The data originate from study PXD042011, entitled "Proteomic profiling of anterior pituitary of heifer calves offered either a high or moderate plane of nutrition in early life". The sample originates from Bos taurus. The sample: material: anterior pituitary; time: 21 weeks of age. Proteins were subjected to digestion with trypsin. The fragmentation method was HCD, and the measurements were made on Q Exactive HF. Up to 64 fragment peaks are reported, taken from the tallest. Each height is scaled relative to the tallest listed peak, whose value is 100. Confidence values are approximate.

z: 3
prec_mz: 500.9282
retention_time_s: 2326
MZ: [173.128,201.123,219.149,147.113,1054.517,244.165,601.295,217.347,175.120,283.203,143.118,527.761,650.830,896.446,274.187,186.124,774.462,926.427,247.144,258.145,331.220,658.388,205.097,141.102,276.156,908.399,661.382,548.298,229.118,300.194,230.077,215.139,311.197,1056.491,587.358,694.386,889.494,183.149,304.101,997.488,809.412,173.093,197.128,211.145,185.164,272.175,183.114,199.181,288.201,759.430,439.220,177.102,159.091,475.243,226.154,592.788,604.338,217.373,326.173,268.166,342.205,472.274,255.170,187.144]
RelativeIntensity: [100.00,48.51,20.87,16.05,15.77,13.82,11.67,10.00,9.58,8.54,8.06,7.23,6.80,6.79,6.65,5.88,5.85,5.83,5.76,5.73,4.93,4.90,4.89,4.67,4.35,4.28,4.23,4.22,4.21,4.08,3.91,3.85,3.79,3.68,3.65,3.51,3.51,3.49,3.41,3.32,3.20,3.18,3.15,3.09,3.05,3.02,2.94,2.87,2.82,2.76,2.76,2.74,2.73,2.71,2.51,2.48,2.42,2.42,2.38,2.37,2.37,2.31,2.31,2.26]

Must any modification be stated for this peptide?
Negative.

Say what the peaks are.
147.113 = y1, 173.128 = a2, 177.102 = internal-FG-CO, 183.114 = b2-H2O, 201.123 = b2, 205.097 = internal-FG, 219.149 = internal-VF-CO, 247.144 = internal-VF, 258.145 = y2-H2O, 276.156 = y2, 300.194 = b3, 439.220 = y3, 527.761 = y9²⁺, 592.788 = y10-NH3²⁺, 601.295 = y10²⁺, 650.830 = y11²⁺, 694.386 = y5, 809.412 = y6, 896.446 = y7, 997.488 = y8, 1054.517 = y9

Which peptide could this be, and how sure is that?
{"SLVFGTSDRVYEK": "99%"}

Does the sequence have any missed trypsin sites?
missed=1; after R9.

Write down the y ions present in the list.
y1, y2, y3, y5, y6, y7, y8, y9, y10 and y11.

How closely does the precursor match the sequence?
Using the theoretical m/z of 500.9279, one obtains an error of +0.5 ppm.